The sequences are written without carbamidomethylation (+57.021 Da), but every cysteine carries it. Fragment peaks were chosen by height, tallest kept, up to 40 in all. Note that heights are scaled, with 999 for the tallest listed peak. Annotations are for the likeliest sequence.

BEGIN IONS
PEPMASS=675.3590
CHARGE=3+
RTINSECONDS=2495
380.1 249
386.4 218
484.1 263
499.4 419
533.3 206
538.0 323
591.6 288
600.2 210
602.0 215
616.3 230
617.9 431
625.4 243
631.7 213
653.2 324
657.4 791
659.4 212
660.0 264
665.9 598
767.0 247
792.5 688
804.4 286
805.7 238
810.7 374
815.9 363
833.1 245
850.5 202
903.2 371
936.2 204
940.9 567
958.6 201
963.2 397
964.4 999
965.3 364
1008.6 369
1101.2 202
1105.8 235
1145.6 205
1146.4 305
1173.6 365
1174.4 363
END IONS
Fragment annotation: 1008.6 -> b10, 616.3 -> b6-H2O, 804.4 -> y7 or b8
ID: YGKNGNIGFGLVENALTEK (confidence 60%)
Measured neutral mass: 2023.055 Da

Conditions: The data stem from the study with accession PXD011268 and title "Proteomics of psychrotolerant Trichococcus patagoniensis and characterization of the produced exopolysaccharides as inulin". Organism of origin: Trichococcus patagoniensis. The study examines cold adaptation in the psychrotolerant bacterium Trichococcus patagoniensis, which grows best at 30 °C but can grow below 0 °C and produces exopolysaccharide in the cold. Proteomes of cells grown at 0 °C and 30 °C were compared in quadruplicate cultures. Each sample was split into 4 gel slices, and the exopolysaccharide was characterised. Cells lysed by French press; 40 µg protein run briefly on SDS gel, Coomassie stained, reduced and carbamidomethylated, cut into 4 slices, in-gel trypsin digestion; nanoLC–LTQ-Orbitrap XL MS/MS. Conditions of this sample: strain: DSM 18806T; material: cells; treatment: growth at 30 °C; extract: French press lysate, in-gel tryptic digest; fraction: gel slice a. The proteins underwent trypsin digestion. These are CID spectra. Fragment masses are of low resolution, good to about 0.5 m/z.